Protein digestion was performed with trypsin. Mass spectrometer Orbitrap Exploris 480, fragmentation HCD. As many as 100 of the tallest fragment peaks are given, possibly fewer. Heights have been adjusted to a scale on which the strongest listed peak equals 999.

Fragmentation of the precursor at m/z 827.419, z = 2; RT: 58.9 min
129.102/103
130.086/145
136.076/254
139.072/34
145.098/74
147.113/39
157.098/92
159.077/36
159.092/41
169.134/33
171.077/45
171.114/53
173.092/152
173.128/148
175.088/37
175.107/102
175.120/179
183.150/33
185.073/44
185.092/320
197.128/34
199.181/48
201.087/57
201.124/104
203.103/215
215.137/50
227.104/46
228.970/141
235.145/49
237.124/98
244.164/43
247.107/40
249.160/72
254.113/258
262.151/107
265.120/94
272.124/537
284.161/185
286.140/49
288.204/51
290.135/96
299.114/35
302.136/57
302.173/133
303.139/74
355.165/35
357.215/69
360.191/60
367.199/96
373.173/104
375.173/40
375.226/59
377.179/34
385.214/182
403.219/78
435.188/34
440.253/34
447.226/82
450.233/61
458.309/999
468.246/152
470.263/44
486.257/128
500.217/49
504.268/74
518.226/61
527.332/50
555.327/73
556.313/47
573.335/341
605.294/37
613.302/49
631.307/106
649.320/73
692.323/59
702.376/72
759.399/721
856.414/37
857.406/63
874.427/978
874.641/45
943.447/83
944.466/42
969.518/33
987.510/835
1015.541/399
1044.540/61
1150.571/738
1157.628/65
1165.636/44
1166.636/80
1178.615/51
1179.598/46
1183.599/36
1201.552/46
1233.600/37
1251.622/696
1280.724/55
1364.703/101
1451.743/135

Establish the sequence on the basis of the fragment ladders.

The precursor m/z of 827.419 at charge 2+ translates to a neutral mass of 1652.823 Da.

y series, reading in from the C-terminus, initial value water plus a proton (19.018):
y1 175.120: +156.102 = R
y2 288.204: +113.084 = L/I
y4 458.309: +170.105 = a gap that may be A + V, or G + L/I (this step gives no order)
y5 573.335: +115.026 = possibly D
y6 702.376: +129.041 = E
y7 759.399: +57.023 = G
y8 874.427: +115.028 = D
y9 987.510: +113.083 = L/I
y10 1150.571: +163.061 = Y
y11 1251.622: +101.051 = T
y12 1364.703: +113.081 = L/I
y13 1451.743: +87.040 = S
Remaining mass between the last y ion and MH+: 202.09 = a gap that may be A + M, or T + T (this step gives no order)

The b ions, taken from the N-terminus, build up from a proton (1.007):
b2 203.103: +202.096 = a gap that may be A + M, or T + T (this step gives no order)
b3 290.135: +87.032 = S
b4 403.219: +113.084 = L/I
b5 504.268: +101.049 = T

Reading, N- to C-terminus: (202.096 Da)SLTYLDGE(115.026 Da)(170.105 Da)LR (unresolved stretches are given as masses). Mass does not tell L from I, so L stands for either.

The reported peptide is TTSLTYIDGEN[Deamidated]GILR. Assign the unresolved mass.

TT accounts for the 202.096 gap (calc. 202.095).
N[Deamidated] accounts for the 115.026 gap (calc. 115.027).
GI accounts for the 170.105 gap (calc. 170.106).
Calculated mass 1652.826 Da; observed 1652.823 Da.

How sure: very high, 99%
Identified fragments: 136.076 immonium Y; 171.114 internal GI; 173.128 internal SL-CO; 175.107 a2; 175.120 y1; 185.092 b2-H2O; 197.128 internal LT-H2O; 201.124 internal SL; 203.103 b2; 215.137 internal LT; 237.124 internal TY-CO; 247.107 internal TY-H2O; 265.120 internal TY; 272.124 b3-H2O; 284.161 internal TSL-H2O; 286.140 internal IDG; 288.204 y2; 290.135 b3; 302.173 internal TSL; 375.226 a4; 403.219 b4; 458.309 y4; 486.257 b5-H2O; 504.268 b5; 556.313 y5-NH3; 573.335 y5; 649.320 b6-H2O; 702.376 y6; 759.399 y7; 856.414 y8-H2O; 857.406 y8-NH3; 874.427 y8; 987.510 y9; 1150.571 y10; 1233.600 y11-H2O; 1251.622 y11; 1364.703 y12; 1451.743 y13